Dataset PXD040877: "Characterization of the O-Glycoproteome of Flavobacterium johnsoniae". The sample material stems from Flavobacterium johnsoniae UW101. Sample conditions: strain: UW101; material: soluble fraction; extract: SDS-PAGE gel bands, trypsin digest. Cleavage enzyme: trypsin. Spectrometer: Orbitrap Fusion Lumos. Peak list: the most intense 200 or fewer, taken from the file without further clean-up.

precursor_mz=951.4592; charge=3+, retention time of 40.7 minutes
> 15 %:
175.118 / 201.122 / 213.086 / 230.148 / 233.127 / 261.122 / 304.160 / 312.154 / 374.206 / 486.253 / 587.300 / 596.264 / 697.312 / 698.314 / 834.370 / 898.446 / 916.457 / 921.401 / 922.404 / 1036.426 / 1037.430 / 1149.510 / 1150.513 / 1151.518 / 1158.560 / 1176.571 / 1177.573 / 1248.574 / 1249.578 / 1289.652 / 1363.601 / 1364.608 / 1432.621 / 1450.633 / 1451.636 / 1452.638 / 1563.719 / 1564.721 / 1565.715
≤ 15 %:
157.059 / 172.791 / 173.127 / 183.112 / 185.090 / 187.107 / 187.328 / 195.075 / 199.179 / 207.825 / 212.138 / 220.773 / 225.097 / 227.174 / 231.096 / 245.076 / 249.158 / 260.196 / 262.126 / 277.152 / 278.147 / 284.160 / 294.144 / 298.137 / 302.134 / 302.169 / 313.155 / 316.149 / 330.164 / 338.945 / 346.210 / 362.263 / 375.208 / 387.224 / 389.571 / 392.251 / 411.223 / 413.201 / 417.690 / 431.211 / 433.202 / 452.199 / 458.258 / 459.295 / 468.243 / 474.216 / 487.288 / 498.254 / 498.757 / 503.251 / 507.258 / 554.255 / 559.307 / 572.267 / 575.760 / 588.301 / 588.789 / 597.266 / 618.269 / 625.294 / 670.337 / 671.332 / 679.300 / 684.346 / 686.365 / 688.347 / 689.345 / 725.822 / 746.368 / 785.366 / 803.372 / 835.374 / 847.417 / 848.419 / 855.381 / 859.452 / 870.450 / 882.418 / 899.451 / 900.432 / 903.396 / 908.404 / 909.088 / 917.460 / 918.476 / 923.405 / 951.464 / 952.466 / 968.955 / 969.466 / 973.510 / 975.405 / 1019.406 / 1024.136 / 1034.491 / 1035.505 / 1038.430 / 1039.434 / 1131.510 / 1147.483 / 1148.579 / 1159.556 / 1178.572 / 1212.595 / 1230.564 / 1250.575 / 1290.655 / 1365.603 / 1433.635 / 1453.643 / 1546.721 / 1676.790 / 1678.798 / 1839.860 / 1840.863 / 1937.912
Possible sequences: {"ETVTKEDLPYIISDVLDSHTYEER": "99%"}
Theoretical neutral mass: 2851.3763 Da | Intensity explained: 85% | Bond coverage: 22 of 23 | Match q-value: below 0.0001 | Source protein: (R)-citramalate synthase (Fjoh_1305, A5FKC4) | Residues: 368-391 | Protein's organism: Flavobacterium johnsoniae | Precursor neutral mass: 2851.356 Da
Ions assigned:
175.118 y1
304.160 y2
433.202 y3
596.264 y4
697.312 y5
834.370 y6
417.690 y6++
921.401 y7
1036.426 y8
1149.510 y9
1248.574 y10
1363.601 y11
1450.633 y12
725.822 y12++
1563.719 y13
1676.790 y14
1839.860 y15
968.955 y16++
231.096 b2
330.164 b3
431.211 b4
559.307 b5
688.347 b6
803.372 b7
916.457 b8
507.258 b9++
1176.571 b10
588.789 b10++
1289.652 b11
679.300 y5-H2O
903.396 y7-H2O
452.199 y7-H2O++
1019.406 y8-NH3
1131.510 y9-H2O
1230.564 y10-H2O
1432.621 y12-H2O
213.086 b2-H2O
312.154 b3-H2O
413.201 b4-H2O
670.337 b6-H2O
785.366 b7-H2O
898.446 b8-H2O
498.254 b9-H2O++
1158.560 b10-H2O
302.169 a3
1148.579 a10
951.464 parent+++
173.127 internal TV-CO
183.112 internal TV-H2O
199.179 internal II-CO
201.122 internal TV
212.138 internal TK-H2O
225.097 internal SH
227.174 internal II
230.148 internal TK
233.127 internal PY-CO
245.076 internal ED
249.158 internal YI-CO
261.122 internal PY
277.152 internal YI
298.137 internal ISD-H2O
302.134 internal SDV
316.149 internal ISD
374.206 internal LPY
458.258 internal VTKE
474.216 internal TKED
486.253 internal KEDL
487.288 internal LPYI
689.345 internal PYIISD
262.126 internal PY isotope
313.155 b3-H2O isotope
375.208 internal LPY isotope
498.757 b9-H2O++ isotope
597.266 y4 isotope
698.314 y5 isotope
835.374 y6 isotope
899.451 b8-H2O isotope
917.460 b8 isotope
922.404 y7 isotope
923.405 y7 2nd isotope
1037.430 y8 isotope
1038.430 y8 2nd isotope
1039.434 y8 3rd isotope
1150.513 y9 isotope
1151.518 y9 2nd isotope
1159.556 b10-H2O isotope
1177.573 b10 isotope
1178.572 b10 2nd isotope
1249.578 y10 isotope
1250.575 y10 2nd isotope
1290.655 b11 isotope
1364.608 y11 isotope
1365.603 y11 2nd isotope
1433.635 y12-H2O isotope
1451.636 y12 isotope
1452.638 y12 2nd isotope
1453.643 y12 3rd isotope
1564.721 y13 isotope
1565.715 y13 2nd isotope
1840.863 y15 isotope